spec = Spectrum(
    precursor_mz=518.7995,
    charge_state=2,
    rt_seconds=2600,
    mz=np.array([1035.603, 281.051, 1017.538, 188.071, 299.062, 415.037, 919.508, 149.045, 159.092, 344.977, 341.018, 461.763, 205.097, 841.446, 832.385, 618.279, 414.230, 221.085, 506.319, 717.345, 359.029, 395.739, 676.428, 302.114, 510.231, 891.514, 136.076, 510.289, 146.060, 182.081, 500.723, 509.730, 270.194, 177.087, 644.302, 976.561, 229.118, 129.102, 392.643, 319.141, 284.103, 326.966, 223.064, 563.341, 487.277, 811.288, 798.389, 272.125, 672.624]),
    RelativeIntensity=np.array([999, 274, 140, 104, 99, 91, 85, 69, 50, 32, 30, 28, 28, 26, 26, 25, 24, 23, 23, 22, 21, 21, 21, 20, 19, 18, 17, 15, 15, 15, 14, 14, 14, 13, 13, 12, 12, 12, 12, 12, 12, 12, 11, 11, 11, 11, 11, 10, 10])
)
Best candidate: LRHVGLNEV
Confidence in the match: 0.90
Formula: C45H77N15O13
Precursor mass error: +1.8 ppm
Backbone bonds with an ion: 6 of 8
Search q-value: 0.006
Measured neutral mass: 1035.584 Da
Fragment matches:
919.508	b8
506.319	b4
395.739	b7++
676.428	b6
891.514	a8
510.289	prec-NH3++
270.194	b2
229.118	y2-H2O
563.341	b5

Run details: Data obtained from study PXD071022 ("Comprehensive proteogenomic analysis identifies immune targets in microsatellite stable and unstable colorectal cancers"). Taxonomy: Homo sapiens. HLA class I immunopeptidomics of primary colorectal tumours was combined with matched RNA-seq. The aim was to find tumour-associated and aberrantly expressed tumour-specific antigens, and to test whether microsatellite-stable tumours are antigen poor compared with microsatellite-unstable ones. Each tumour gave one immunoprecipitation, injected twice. The sample: material: primary tumor tissue (colon); clinical group: colorectal adenocarcinoma; extract: HLA class I peptides (W6/32 immunoprecipitation). Protease: none. Acquisition instrument: Orbitrap Ascend.